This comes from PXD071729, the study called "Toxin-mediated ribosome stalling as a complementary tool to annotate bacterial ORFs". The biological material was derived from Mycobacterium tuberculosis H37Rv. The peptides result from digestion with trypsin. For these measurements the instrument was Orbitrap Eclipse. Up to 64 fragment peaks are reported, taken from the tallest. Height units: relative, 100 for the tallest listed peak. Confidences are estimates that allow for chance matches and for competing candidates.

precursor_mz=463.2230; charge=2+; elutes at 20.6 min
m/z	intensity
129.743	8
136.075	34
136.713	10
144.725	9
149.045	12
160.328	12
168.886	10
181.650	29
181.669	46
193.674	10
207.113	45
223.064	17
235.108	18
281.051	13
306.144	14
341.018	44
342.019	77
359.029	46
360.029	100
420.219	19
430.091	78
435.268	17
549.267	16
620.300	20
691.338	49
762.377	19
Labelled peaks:
y7	691.338
a2	207.113
immonium Y	136.075
y6	620.300
y4	420.219
y8	762.377
b2	235.108
y5	549.267
b3	306.144
Possible peptides:
1. YAAAEASSR (almost certain)
Mods: none
Precursor mass error: +1.4 ppm
Share of listed intensity explained: 30%
Cleavages seen: 5 of 8
Protein match: Acyl-CoA dehydrogenase FadE12 (fadE12, P9WQG3)
Position in protein: 325-333
Organism: Mycobacterium tuberculosis
Residues whose order the peaks leave open: A6-R9